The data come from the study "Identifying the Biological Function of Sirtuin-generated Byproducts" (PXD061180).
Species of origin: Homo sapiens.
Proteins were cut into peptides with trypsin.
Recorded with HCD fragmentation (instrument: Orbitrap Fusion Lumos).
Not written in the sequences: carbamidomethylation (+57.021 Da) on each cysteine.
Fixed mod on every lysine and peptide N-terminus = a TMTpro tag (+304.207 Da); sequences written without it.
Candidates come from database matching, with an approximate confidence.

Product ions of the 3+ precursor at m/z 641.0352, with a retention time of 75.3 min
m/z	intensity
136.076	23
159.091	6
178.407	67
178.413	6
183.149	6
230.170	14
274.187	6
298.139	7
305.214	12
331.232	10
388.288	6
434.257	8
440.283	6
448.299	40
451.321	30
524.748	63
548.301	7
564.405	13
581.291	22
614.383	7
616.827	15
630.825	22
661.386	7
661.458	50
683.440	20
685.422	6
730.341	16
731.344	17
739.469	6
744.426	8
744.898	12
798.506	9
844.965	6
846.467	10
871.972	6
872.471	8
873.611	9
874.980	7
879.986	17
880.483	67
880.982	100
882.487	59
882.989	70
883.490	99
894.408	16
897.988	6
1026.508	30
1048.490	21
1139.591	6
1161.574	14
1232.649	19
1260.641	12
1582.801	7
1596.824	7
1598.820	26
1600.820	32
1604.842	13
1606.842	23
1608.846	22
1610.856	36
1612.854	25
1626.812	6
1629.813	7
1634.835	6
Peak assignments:
451.321: y1
564.405: y2
661.458: y3
331.232: y3(2+)
873.611: y5
744.426: y10(2+)
434.257: b1
548.301: b2
661.386: b3
1048.490: b6
1161.574: b7
1260.641: b8
1232.649: a8
136.076: imm. Y
305.214: intact tag
Suggested sequence: ENLSYDLVPLK plus a sodium ion in place of a proton (+21.982 Da), site not determined (90%)
From protein: Heat shock protein 105 kDa (HSPH1, Q92598)
Taxon: Homo sapiens